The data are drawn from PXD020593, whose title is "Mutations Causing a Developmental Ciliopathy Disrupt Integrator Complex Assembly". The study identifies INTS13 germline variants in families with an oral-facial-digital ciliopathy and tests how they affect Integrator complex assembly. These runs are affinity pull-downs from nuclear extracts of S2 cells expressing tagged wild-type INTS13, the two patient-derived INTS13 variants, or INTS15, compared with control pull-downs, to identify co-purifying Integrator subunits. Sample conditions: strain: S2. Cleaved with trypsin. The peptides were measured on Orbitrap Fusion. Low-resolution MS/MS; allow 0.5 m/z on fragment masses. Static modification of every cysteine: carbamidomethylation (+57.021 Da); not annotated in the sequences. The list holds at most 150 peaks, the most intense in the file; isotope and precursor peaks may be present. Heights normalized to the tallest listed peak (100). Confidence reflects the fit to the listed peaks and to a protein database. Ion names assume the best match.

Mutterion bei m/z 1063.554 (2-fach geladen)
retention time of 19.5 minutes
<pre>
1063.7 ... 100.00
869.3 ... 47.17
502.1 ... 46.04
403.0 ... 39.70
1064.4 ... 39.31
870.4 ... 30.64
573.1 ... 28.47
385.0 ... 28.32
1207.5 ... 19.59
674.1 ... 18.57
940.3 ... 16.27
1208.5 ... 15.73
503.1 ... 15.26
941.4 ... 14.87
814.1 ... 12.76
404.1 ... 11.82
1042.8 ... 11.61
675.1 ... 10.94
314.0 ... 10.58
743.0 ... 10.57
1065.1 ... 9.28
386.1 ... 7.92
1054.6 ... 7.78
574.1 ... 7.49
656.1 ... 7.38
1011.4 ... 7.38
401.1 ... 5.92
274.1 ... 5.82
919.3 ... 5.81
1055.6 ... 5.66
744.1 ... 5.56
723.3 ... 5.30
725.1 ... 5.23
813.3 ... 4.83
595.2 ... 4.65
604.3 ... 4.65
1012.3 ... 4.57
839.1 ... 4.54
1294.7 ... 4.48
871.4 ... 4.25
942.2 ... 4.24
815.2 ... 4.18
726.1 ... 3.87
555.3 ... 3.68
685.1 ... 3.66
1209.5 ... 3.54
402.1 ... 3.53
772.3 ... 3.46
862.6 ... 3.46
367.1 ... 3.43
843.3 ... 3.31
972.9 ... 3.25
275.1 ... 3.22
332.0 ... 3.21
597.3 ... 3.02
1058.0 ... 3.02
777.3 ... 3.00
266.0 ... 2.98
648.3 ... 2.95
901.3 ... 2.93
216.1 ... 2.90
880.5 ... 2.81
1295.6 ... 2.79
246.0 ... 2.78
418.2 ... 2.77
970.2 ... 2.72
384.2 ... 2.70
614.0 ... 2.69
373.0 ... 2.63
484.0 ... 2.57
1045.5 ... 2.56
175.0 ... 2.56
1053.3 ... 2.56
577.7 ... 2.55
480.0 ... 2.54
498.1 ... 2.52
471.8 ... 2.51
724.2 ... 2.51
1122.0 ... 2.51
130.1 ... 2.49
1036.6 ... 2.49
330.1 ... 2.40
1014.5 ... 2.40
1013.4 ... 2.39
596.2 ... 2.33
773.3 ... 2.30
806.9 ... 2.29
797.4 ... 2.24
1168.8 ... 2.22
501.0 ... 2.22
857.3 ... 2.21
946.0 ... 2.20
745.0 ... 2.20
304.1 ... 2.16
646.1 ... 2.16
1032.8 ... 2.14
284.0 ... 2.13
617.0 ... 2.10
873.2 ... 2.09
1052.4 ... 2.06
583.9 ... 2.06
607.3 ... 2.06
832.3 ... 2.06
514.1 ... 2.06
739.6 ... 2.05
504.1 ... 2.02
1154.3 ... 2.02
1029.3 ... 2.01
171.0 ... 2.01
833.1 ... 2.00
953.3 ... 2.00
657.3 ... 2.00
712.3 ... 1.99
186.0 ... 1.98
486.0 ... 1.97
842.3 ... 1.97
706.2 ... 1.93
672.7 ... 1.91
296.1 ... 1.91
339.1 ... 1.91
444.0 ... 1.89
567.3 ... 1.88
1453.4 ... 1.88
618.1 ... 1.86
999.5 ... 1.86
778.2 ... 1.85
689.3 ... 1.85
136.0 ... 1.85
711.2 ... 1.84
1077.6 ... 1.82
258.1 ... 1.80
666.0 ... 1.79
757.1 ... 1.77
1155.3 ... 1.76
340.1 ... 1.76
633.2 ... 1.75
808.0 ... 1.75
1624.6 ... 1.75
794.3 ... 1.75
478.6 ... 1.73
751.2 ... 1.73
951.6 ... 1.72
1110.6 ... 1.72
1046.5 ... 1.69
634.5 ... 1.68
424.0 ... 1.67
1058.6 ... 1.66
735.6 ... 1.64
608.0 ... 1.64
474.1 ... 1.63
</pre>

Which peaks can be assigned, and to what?
y(3) +EKK 404.1
y(5) +TV 604.3
y(7) +PA 772.3
y(8) +P 869.3
y(9) +A 940.3
y(10) +A 1011.4
y(11) +V 1110.6
y(12) +P 1207.5
y(13) +S 1294.7
y(17) 1624.6
y(17) 2+ 813.3
b(3) +(+42.01)-SDS 332.0
b(4) +A 403.0
b(5) +V 502.1
b(6) +A 573.1
b(7) +T 674.1
b(9) +SA 832.3
b(10) +S 919.3
y(12)-H2O 2+ 595.2
b(3)-H2O 314.0
b(4)-H2O 385.0
b(5)-H2O 484.0
b(7)-H2O 656.1
b(8)-H2O 743.0
b(9)-H2O 814.1
b(10)-H2O 901.3
a(5) 474.1
a(7) 646.1
parent-H2O 2+ 1054.6
b(6) 13C 574.1
y(8) 13C 870.4
y(10) 13C 1012.3
y(12) 13C 1208.5
y(13) 13C 1295.6

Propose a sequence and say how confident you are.
(+42.01)-SDSAVATSASPVAAPPATVEKK
Reliability: 0.99

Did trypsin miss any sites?
1, C-terminal to K21.